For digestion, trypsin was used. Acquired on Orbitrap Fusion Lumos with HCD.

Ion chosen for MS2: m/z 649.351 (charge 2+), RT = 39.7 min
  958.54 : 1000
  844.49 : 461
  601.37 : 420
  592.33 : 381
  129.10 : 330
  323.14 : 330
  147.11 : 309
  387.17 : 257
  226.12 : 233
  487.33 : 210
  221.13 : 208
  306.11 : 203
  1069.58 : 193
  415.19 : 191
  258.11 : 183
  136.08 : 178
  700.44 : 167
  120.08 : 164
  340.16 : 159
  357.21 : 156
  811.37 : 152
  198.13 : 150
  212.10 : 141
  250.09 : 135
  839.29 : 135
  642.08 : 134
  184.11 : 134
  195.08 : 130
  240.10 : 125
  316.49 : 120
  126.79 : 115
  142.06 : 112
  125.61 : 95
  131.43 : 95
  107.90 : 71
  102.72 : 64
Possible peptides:
- NPQNGSVNLQVK (near certain, 99%)
Mods: none
Chemical formula: C54H92N18O19
Calculated monoisotopic mass: 1296.6786 Da
Matched intensity: 66%
Cleavages seen: 8 of 11
Fragment annotation: y1-H2O 129.10, y1 147.11, a2 184.11, b2-NH3 195.08, int(PQ-CO) 198.13, b2 212.10, int(PQ) 226.12, b3-NH3 323.14, b3 340.16, y3-NH3 357.21, y4 487.33, y11++ 592.33, y5 601.37, y6 700.44, b8 811.37, y8 844.49, y9 958.54, y10-NH3 1069.58